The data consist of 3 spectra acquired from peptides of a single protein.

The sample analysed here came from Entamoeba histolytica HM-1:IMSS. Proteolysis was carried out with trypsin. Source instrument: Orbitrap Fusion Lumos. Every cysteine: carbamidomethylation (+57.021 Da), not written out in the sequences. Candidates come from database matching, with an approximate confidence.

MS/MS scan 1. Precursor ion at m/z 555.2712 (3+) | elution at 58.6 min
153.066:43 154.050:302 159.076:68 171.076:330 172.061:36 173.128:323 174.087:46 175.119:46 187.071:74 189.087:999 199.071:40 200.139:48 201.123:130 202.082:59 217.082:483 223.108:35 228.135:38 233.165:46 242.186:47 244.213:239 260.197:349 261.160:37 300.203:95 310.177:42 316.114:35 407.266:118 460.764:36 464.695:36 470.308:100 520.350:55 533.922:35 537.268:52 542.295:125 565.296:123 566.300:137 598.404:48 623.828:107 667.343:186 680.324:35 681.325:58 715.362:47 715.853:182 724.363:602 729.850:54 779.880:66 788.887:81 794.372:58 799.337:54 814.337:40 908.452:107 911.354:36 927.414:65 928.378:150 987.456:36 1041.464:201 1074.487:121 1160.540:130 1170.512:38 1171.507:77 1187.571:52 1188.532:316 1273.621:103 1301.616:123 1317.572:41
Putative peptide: SENSYYRDELFLK
Posterior probability: 99%
Alternative assignments: nothing close
Peak labels:
153.066 43 unassigned
154.050 302 unassigned
159.076 68 unassigned
171.076 330 unassigned
172.061 36 unassigned
173.128 323 unassigned
174.087 46 internal-NS-CO
175.119 46 unassigned
187.071 74 unassigned
189.087 999 a_2
199.071 40 b_2-H2O
200.139 48 unassigned
201.123 130 unassigned
202.082 59 internal-NS
217.082 483 b_2
223.108 35 unassigned
228.135 38 unassigned
233.165 46 internal-LF-CO
242.186 47 y_2-H2O
244.213 239 unassigned
260.197 349 y_2
261.160 37 internal-LF
300.203 95 unassigned
310.177 42 unassigned
316.114 35 unassigned
407.266 118 y_3
460.764 36 y_7++
464.695 36 unassigned
470.308 100 unassigned
520.350 55 y_4
533.922 35 unassigned
537.268 52 unassigned
542.295 125 y_8++
565.296 123 unassigned
566.300 137 unassigned
598.404 48 unassigned
623.828 107 y_9++
667.343 186 y_10++
680.324 35 unassigned
681.325 58 unassigned
715.362 47 y_11-H2O++
715.853 182 y_11-NH3++
724.363 602 y_11++
729.850 54 unassigned
779.880 66 y_12-H2O++
788.887 81 y_12++
794.372 58 unassigned
799.337 54 unassigned
814.337 40 unassigned
908.452 107 unassigned
911.354 36 unassigned
927.414 65 unassigned
928.378 150 unassigned
987.456 36 unassigned
1041.464 201 unassigned
1074.487 121 unassigned
1160.540 130 unassigned
1170.512 38 unassigned
1171.507 77 unassigned
1187.571 52 unassigned
1188.532 316 unassigned
1273.621 103 unassigned
1301.616 123 unassigned
1317.572 41 unassigned

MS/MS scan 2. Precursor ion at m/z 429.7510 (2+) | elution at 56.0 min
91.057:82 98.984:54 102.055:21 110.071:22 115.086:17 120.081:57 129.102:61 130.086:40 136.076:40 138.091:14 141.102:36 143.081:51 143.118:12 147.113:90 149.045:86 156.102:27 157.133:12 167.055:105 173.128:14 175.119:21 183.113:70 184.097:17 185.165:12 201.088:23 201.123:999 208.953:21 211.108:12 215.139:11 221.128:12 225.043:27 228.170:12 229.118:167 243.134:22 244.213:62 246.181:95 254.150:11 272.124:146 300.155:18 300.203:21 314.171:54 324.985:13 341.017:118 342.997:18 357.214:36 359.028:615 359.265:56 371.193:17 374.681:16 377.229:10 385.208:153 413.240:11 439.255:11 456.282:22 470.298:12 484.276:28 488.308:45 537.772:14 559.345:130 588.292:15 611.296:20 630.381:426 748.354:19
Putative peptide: DLAAELVK
Posterior probability: 99%
Alternative assignments: nothing close
Peak labels:
91.057 82 unassigned
98.984 54 unassigned
102.055 21 imm(E)
110.071 22 unassigned
115.086 17 internal-AA-CO
120.081 57 unassigned
129.102 61 y_1-H2O
130.086 40 y_1-NH3
136.076 40 unassigned
138.091 14 unassigned
141.102 36 unassigned
143.081 51 internal-AA
143.118 12 unassigned
147.113 90 y_1
149.045 86 unassigned
156.102 27 unassigned
157.133 12 unassigned
167.055 105 unassigned
173.128 14 unassigned
175.119 21 unassigned
183.113 70 unassigned
184.097 17 unassigned
185.165 12 unassigned
201.088 23 internal-AE
201.123 999 a_2
208.953 21 unassigned
211.108 12 b_2-H2O
215.139 11 internal-EL-CO
221.128 12 unassigned
225.043 27 unassigned
228.170 12 y_2-H2O
229.118 167 b_2
243.134 22 internal-EL
244.213 62 unassigned
246.181 95 y_2
254.150 11 unassigned
272.124 146 internal-AAE
300.155 18 b_3
300.203 21 unassigned
314.171 54 internal-AEL
324.985 13 unassigned
341.017 118 unassigned
342.997 18 unassigned
357.214 36 unassigned
359.028 615 unassigned
359.265 56 y_3
371.193 17 b_4
374.681 16 unassigned
377.229 10 unassigned
385.208 153 internal-LAAE
413.240 11 internal-AELV
439.255 11 unassigned
456.282 22 unassigned
470.298 12 y_4-H2O
484.276 28 unassigned
488.308 45 y_4
537.772 14 unassigned
559.345 130 y_5
588.292 15 unassigned
611.296 20 unassigned
630.381 426 y_6
748.354 19 unassigned

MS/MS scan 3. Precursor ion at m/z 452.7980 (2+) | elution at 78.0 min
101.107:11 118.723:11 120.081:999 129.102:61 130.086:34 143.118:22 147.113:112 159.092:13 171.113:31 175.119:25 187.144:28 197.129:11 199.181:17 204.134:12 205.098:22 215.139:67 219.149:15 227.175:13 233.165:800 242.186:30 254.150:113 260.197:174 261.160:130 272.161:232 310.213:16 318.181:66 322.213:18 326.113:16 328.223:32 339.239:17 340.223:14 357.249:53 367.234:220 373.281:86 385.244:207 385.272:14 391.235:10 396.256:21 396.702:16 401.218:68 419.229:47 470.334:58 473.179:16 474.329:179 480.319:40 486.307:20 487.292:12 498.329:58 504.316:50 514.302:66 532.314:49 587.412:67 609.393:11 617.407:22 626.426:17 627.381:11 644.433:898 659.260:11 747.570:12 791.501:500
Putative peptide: LFGITLLK
Posterior probability: 99%
Alternative assignments: nothing close
Peak labels:
101.107 11 imm(K)
118.723 11 unassigned
120.081 999 imm(F)
129.102 61 y_1-H2O
130.086 34 y_1-NH3
143.118 22 internal-GI-CO
147.113 112 y_1
159.092 13 unassigned
171.113 31 internal-GI
175.119 25 unassigned
187.144 28 internal-IT-CO
197.129 11 internal-IT-H2O
199.181 17 internal-LL-CO
204.134 12 unassigned
205.098 22 internal-FG
215.139 67 internal-IT
219.149 15 unassigned
227.175 13 internal-LL
233.165 800 a_2
242.186 30 y_2-H2O
254.150 113 internal-GIT-H2O
260.197 174 y_2
261.160 130 b_2
272.161 232 internal-GIT
310.213 16 internal-ITL-H2O
318.181 66 b_3
322.213 18 unassigned
326.113 16 unassigned
328.223 32 internal-ITL
339.239 17 unassigned
340.223 14 unassigned
357.249 53 unassigned
367.234 220 unassigned
373.281 86 y_3
385.244 207 internal-GITL
385.272 14 unassigned
391.235 10 unassigned
396.256 21 y_7++
396.702 16 unassigned
401.218 68 unassigned
419.229 47 internal-FGIT
470.334 58 unassigned
473.179 16 unassigned
474.329 179 y_4
480.319 40 unassigned
486.307 20 unassigned
487.292 12 unassigned
498.329 58 unassigned
504.316 50 a_5
514.302 66 b_5-H2O
532.314 49 b_5
587.412 67 y_5
609.393 11 unassigned
617.407 22 unassigned
626.426 17 y_6-H2O
627.381 11 b_6-H2O
644.433 898 y_6
659.260 11 unassigned
747.570 12 unassigned
791.501 500 y_7

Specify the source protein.
AP-3 complex subunit delta (EHI_164810, C4M1X4).

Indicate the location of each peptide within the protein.
DLAAELVK (148-155), SENSYYRDELFLK (385-397), LFGITLLK (452-459).

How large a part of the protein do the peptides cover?
Residues covered: 29; residues in the protein: 1030; coverage: 3%.